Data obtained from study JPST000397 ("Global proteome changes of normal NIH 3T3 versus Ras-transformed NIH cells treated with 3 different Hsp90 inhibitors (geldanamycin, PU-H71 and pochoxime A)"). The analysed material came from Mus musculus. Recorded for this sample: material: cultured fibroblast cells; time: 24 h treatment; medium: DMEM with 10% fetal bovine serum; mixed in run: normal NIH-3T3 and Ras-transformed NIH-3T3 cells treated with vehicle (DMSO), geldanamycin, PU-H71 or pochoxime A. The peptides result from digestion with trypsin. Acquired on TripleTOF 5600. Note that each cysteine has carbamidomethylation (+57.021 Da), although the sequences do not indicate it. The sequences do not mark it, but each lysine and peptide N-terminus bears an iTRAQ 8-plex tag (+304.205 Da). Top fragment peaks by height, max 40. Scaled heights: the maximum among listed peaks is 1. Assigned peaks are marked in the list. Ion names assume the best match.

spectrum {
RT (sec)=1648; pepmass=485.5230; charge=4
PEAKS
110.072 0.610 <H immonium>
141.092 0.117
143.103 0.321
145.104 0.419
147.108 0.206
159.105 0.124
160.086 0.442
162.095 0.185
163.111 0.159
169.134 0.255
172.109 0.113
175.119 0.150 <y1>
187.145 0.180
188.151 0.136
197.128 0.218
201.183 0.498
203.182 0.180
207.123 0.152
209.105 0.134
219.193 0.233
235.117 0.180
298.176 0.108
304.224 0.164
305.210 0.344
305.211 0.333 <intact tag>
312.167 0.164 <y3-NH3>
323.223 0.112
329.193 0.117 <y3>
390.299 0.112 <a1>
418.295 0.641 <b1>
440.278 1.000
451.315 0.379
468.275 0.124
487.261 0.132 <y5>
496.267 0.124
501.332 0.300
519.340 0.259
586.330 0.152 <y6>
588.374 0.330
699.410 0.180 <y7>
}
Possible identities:
1. LQM[Oxidation]EAPHIIVGTPGR 90%
PTMs: oxidation on M3
Formula: C78[13C]7H143N24[15N]O24S
Precursor error: -1.8 ppm
Cleavages seen: 6 of 14
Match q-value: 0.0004
Species: Mus musculus
Neutral mass: 1938.063 Da
Residues the ladder does not order: Q2-I8, G11-T12, P13-G14